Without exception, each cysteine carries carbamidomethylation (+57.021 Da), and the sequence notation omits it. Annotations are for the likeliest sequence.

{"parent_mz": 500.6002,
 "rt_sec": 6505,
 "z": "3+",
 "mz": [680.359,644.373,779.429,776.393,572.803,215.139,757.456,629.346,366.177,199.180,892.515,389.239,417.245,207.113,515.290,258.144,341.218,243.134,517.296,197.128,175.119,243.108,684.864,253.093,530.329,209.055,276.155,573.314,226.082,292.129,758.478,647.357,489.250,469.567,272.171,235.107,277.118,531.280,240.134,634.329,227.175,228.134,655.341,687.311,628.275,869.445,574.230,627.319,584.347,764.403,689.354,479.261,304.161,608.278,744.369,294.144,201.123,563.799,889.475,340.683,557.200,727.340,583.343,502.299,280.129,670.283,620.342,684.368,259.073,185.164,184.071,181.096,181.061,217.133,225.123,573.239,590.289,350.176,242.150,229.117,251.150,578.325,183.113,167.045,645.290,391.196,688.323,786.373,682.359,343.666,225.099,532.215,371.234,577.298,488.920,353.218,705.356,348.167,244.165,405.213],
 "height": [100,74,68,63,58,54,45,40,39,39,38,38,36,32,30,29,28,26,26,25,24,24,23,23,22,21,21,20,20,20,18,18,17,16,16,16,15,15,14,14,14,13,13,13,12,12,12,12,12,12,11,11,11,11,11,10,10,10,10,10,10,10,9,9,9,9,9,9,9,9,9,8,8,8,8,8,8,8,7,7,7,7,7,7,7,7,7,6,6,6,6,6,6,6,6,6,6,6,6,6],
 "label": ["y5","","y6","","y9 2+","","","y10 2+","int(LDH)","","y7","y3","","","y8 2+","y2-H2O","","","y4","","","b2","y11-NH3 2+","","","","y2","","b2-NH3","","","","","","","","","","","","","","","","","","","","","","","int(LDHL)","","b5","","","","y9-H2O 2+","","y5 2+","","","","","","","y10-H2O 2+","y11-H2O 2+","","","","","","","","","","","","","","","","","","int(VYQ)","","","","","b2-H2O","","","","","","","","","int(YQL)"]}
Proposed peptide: NQLDHLVYQLEK, 0.99
Modified residues: none; Elemental formula: C67H106N18O21; Intensity explained: 35%; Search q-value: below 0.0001; Protein: Chaperone protein DnaK (dnaK, O67118); Location: 538-549; Precursor neutral mass: 1498.779 Da

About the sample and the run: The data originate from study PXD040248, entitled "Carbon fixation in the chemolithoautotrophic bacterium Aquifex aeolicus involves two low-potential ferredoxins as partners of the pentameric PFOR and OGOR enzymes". Species of origin: Aquifex aeolicus. Experimental condition: strain: VF5; material: cells; medium: SME mineral medium with thiosulfate under H2/CO2; time: late exponential phase; extract: total protein extract (5% SDS), S-Trap digestion. Protease for the digest: trypsin. Instrument: Q Exactive; fragmentation: HCD.